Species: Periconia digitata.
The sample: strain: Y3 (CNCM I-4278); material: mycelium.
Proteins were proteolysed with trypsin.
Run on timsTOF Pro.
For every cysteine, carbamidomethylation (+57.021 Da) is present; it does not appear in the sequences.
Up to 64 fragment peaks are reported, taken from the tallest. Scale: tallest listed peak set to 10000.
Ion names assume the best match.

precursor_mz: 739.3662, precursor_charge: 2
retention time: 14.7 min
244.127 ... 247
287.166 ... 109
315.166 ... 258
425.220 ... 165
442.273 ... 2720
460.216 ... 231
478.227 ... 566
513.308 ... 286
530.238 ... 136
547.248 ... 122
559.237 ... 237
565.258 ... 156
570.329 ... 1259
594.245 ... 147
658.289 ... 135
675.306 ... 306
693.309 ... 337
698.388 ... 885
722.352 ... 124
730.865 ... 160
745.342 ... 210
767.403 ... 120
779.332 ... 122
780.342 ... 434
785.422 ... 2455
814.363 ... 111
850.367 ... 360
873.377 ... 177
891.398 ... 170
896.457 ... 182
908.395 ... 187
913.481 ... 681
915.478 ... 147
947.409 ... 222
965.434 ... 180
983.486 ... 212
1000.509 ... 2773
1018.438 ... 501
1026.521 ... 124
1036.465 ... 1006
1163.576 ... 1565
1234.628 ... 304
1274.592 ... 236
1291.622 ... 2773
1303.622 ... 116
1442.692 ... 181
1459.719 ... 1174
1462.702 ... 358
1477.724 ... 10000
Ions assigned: y4 (442.273) | y5 +A (513.308) | y6 +G (570.329) | y7 +Q (698.388) | y8 +S (785.422) | y9 +Q (913.481) | y10 +S (1000.509) | y11 +Y (1163.576) | y12 +A (1234.628) | y13 +G (1291.622) | b3 +SVG (244.127) | b4 +A (315.166) | b5 +Y (478.227) | b6 +S (565.258) | b7 +Q (693.309) | b8 +S (780.342) | b9 +Q (908.395) | b10 +G (965.434) | b11 +A (1036.465) | b14 +PGI (1303.622) | y8-H2O (767.403) | y9-NH3 (896.457) | y10-NH3 (983.486) | y13-NH3 (1274.592) | b5-H2O (460.216) | b6-H2O (547.248) | b7-H2O (675.306) | b10-H2O (947.409) | b11-H2O (1018.438) | precursor-NH3++ (730.865) | precursor (1477.724)
Leading candidate: SVGAYSQSQGAPGIR 99%
Precursor mass error: -9.6 ppm
Explained intensity: 88%
Source protein: Glutamate pyruvate transaminase (PDIGIT_LOCUS4689, A0A9W4U9Q5)
Organism: Periconia digitata
Measured neutral mass: 1476.718 Da
Stretches of unproven order: S1-V2, P12-I14